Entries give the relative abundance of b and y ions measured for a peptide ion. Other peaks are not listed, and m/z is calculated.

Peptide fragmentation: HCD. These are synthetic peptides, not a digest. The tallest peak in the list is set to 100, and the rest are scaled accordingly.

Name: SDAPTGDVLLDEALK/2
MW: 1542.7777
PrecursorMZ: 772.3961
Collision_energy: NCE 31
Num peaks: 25
147.113 11 y1
203.066 42 b2
260.197 8 y2
274.103 20 b3
331.234 10 y3
371.156 31 b4
460.277 18 y4
472.204 1 b5
529.225 1 b6
575.304 21 y5
587.322 1 y11²⁺
635.848 100 y12²⁺
644.252 2 b7
671.367 14 y13²⁺
688.388 28 y6
743.321 2 b8
801.472 37 y7
856.405 1 b9
900.540 20 y8
969.489 1 b10
1015.567 11 y9
1072.589 45 y10
1173.636 40 y11
1270.689 25 y12
1341.726 2 y13

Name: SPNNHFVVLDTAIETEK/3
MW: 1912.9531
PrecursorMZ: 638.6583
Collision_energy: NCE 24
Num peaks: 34
147.113 5 y1
185.092 1 b2
276.155 1 y2
349.156 11 b6²⁺
377.203 11 y3
396.211 13 y7²⁺
398.690 44 b7²⁺
448.225 68 b8²⁺
453.724 4 y8²⁺
504.767 36 b9²⁺
506.246 21 y4
510.266 13 y9²⁺
550.237 6 b5
559.801 6 y10²⁺
562.280 46 b10²⁺
609.335 1 y11²⁺
612.804 29 b11²⁺
619.330 60 y5
648.323 15 b12²⁺
690.367 47 y6
697.305 11 b6
704.865 2 b13²⁺
751.398 2 y13²⁺
769.386 4 b14²⁺
791.415 54 y7
796.374 50 b7
808.420 3 y14²⁺
865.441 8 y15²⁺
895.442 62 b8
906.441 100 y8
1008.526 10 b9
1019.526 48 y9
1118.594 18 y10
1123.553 9 b10

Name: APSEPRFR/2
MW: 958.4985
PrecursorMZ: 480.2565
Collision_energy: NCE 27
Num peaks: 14
169.097 19 b2
175.119 33 y1
256.129 5 b3
288.174 100 y4²⁺
322.187 7 y2
352.696 8 y5²⁺
385.172 34 b4
396.212 26 y6²⁺
444.738 98 y7²⁺
575.341 53 y4
638.326 8 b6
704.384 6 y5
785.394 14 b7
791.416 19 y6

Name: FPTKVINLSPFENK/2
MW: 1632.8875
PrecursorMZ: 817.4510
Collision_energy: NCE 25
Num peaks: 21
147.113 22 y1
245.128 11 b2
261.156 35 y2
346.176 13 b3
474.271 33 b4
573.340 49 b5
634.320 100 y5
644.867 14 y11²⁺
686.424 64 b6
695.390 45 y12²⁺
721.352 68 y6
743.917 56 y13²⁺
800.466 8 b7
834.436 23 y7
913.551 48 b8
948.479 50 y8
1000.583 42 b9
1061.563 75 y9
1160.631 59 y10
1373.746 29 b12
1389.774 22 y12

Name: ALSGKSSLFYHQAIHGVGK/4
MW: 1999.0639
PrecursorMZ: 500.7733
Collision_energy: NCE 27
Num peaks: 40
147.113 3 y1
185.128 11 b2
204.134 6 y2
249.145 2 y5²⁺
272.160 1 b3
303.203 1 y3
316.174 2 b7²⁺
316.179 2 y9³⁺
360.224 7 y4
370.533 3 y10³⁺
405.235 2 y8²⁺
419.556 5 y11³⁺
464.242 1 b13³⁺
473.764 14 y9²⁺
497.283 6 y5
515.272 2 y14³⁺
555.296 10 y10²⁺
557.970 5 y15³⁺
566.630 2 b16³⁺
576.978 9 y16³⁺
596.311 1 b11²⁺
605.988 100 y17³⁺
610.367 2 y6
618.660 1 b18³⁺
628.830 8 y11²⁺
631.341 3 b7
643.683 12 y18³⁺
660.341 3 b12²⁺
681.404 5 y7
695.859 6 b13²⁺
728.888 7 y13²⁺
744.425 5 b8
752.401 3 b14²⁺
772.404 17 y14²⁺
809.463 4 y8
836.452 1 y15²⁺
864.963 1 y16²⁺
891.493 2 b9
946.522 2 y9
1054.557 1 b10

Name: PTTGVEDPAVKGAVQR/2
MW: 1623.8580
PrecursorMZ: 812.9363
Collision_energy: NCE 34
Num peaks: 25
175.119 7 y1
199.108 8 b2
300.155 2 b3
357.177 12 b4
456.245 7 b5
463.283 14 y9²⁺
473.283 2 y4
520.796 2 y10²⁺
530.305 15 y5
585.288 5 b6
658.399 16 y6
663.362 4 y13²⁺
700.315 15 b7
713.886 11 y14²⁺
757.468 6 y7
764.410 6 y15²⁺
828.505 4 y8
925.558 100 y9
967.473 2 b10
1040.585 17 y10
1169.627 26 y11
1268.696 5 y12
1325.717 9 y13
1426.765 9 y14
1527.812 3 y15

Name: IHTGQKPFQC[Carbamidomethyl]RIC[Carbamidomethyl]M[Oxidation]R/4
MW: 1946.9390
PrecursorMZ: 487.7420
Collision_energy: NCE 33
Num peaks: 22
175.119 5 y1
251.150 51 b2
352.198 5 b3
409.219 2 b4
428.532 20 y9³⁺
456.204 3 y6²⁺
471.230 3 y10³⁺
482.185 1 y3
520.233 12 y7²⁺
532.923 7 y12³⁺
537.278 5 b5
566.606 37 y13³⁺
591.950 1 b14³⁺
593.768 25 y8²⁺
595.269 2 y4
612.292 8 y14³⁺
642.294 100 y9²⁺
665.373 2 b6
706.341 11 y10²⁺
770.371 1 y11²⁺
798.881 5 y12²⁺
849.405 2 y13²⁺

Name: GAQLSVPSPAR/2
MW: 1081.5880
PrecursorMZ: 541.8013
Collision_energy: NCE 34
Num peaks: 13
129.066 10 b2
175.119 9 y1
257.124 26 b3
264.150 2 y5²⁺
343.209 5 y3
370.208 5 b4
430.241 3 y4
457.241 3 b5
527.294 100 y5
556.309 2 b6
626.362 24 y6
713.394 63 y7
826.478 26 y8